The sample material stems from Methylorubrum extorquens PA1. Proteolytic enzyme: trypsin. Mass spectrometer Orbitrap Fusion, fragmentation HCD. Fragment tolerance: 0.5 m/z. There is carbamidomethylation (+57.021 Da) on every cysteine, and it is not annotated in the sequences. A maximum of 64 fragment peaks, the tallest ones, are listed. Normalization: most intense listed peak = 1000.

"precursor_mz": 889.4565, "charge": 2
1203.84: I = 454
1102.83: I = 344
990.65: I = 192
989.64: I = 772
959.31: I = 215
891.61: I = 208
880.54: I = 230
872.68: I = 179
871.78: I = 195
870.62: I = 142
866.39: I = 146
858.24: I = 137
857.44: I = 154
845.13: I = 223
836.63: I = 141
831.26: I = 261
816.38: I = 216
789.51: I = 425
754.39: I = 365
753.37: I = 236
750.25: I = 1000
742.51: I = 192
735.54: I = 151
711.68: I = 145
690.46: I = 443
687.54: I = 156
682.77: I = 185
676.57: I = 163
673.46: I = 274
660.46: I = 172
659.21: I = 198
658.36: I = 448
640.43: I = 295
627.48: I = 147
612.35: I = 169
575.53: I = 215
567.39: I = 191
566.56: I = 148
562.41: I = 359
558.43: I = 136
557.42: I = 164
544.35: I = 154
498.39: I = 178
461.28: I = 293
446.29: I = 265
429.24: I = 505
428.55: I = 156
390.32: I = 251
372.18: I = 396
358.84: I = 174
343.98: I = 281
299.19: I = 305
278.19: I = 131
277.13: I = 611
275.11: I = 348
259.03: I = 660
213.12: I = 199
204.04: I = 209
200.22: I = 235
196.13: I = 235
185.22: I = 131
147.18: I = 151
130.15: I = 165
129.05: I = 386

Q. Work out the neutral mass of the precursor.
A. Using (m/z − 1.00728) × 2, the mass is 1776.898 Da.

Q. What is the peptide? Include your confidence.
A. EM(+15.99)LGQTLVTVQTGEAGK
Confidence: near certain, 99%

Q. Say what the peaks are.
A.
ion	m/z
y1	147.18
y3	275.11
y5	461.28
y6	562.41
y7	690.46
y10	989.64
y11	1102.83
y12	1203.84
b2	277.13
b3	390.32
y6-18	544.35
y7-17	673.46
b3-18	372.18
b4-18	429.24
b5-18	557.42
b6-18	658.36
b8-18	870.62
y8 or b7	789.51
parent-18^2+	880.54
b6-18 isotope	659.21
y10 isotope	990.65